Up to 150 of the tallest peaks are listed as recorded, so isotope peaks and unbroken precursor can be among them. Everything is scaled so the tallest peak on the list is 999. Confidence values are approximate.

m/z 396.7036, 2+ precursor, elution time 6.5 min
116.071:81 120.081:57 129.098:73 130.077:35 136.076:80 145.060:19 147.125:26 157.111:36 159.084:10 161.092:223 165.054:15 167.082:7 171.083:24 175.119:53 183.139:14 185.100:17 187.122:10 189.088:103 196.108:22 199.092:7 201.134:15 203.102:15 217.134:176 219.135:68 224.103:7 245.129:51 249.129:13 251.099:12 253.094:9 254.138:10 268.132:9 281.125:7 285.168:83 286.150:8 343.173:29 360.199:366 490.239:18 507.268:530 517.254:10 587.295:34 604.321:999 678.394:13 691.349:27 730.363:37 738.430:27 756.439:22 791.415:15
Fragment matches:
ion	m/z
y1	175.119
y4	360.199
y5	507.268
y5(2+)	254.138
y6	604.321
y7	691.349
b2	189.088
y3-18	285.168
y3-17	286.150
y4-17	343.173
y6-17	587.295
b3-18	268.132
a2	161.092
PF-28 internal	217.134
PF internal	245.129
immonium F	120.081
Proposed sequence: TSPFGGAR
Chance of being right: 99%
Could also be: none close
PTMs: none
Calculated mass: 791.3926 Da
Bond coverage: 5 of 7
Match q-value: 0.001
Neutral mass: 791.393 Da

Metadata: Digestion: trypsin.